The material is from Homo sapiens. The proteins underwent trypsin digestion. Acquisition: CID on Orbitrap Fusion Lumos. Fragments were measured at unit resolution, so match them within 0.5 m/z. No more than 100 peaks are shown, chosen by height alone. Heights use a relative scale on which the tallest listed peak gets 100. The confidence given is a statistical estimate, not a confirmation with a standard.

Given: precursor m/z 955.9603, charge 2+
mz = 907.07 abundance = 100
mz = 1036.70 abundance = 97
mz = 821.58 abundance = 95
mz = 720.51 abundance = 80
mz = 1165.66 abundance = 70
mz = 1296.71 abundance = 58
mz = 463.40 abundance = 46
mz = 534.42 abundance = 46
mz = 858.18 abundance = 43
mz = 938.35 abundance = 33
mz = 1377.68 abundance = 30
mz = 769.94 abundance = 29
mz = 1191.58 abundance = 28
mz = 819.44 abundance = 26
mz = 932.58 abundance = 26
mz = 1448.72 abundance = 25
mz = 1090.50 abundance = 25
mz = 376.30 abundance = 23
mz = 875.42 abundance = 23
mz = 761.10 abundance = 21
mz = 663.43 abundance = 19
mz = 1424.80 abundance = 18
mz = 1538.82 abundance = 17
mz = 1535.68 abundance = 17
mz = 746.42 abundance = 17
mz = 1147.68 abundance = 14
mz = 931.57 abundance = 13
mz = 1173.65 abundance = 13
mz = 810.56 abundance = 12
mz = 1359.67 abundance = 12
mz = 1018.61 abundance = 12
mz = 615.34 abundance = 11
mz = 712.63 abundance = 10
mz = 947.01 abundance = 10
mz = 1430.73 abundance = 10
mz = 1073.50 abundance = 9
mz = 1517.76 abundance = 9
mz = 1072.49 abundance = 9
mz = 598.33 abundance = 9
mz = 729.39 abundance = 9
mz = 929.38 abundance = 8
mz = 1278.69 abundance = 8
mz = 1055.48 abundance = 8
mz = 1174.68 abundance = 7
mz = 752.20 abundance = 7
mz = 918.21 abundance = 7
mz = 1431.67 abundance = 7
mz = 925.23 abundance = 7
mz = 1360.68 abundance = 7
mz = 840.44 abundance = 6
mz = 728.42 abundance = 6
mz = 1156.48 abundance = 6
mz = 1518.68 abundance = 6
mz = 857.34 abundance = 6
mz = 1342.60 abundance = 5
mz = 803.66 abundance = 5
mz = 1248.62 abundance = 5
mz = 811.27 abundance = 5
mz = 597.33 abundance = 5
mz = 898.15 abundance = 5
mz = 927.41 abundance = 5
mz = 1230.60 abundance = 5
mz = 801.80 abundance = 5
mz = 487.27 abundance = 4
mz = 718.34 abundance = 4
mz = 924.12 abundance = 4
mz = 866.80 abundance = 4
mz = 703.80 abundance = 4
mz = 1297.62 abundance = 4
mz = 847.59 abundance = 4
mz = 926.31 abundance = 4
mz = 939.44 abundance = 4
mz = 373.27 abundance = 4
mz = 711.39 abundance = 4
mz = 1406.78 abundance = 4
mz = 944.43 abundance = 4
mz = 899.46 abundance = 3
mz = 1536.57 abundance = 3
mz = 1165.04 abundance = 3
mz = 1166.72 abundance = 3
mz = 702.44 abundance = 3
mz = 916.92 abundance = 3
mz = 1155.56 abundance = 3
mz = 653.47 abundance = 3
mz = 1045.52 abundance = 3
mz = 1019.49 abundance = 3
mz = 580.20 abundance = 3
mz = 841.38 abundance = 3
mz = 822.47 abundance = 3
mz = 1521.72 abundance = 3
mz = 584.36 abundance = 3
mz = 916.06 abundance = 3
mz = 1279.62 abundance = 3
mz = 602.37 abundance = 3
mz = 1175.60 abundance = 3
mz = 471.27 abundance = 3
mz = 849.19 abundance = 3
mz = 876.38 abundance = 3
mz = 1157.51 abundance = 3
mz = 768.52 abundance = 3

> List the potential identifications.
SWVNQMESQTGEASK(+229.16)
Probability: 99%

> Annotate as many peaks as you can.
* 373.27 = b3
* 376.30 = y1
* 463.40 = y2
* 487.27 = b4
* 534.42 = y3
* 597.33 = b5-18
* 598.33 = b5-17
* 615.34 = b5
* 663.43 = y4
* 702.44 = y5-18
* 718.34 = a6
* 720.51 = y5
* 728.42 = b6-18
* 729.39 = b6-17
* 746.42 = b6
* 761.10 = y12-18^2
* 769.94 = y12^2
* 810.56 = y13-18^2
* 819.44 = y13^2
* 821.58 = y6
* 822.47 = y6+i
* 875.42 = b7
* 876.38 = b7+i
* 931.57 = y7-18
* 932.58 = y7-17
* 944.43 = b8-18
* 947.01 = precursor-18^2
* 1018.61 = y8-18
* 1019.49 = y8-18+i
* 1036.70 = y8
* 1072.49 = b9-18
* 1073.50 = b9-17
* 1090.50 = b9
* 1147.68 = y9-18
* 1165.66 = y9
* 1166.72 = y9+i
* 1173.65 = b10-18
* 1191.58 = b10
* 1230.60 = b11-18
* 1248.62 = b11
* 1278.69 = y10-18
* 1296.71 = y10
* 1297.62 = y10+i
* 1359.67 = b12-18
* 1377.68 = b12
* 1406.78 = y11-18
* 1424.80 = y11
* 1430.73 = b13-18
* 1448.72 = b13
* 1517.76 = b14-18
* 1521.72 = y12-17
* 1535.68 = b14
* 1536.57 = b14+i
* 1538.82 = y12

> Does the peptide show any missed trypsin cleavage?
None present.

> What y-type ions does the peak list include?
y1, y2, y3, y4, y5, y6, y8, y9, y10, y11, y12 and y13.

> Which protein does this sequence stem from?
Ras GTPase-activating-like protein IQGAP1 (IQGAP1, P46940), residues 1097 to 1111.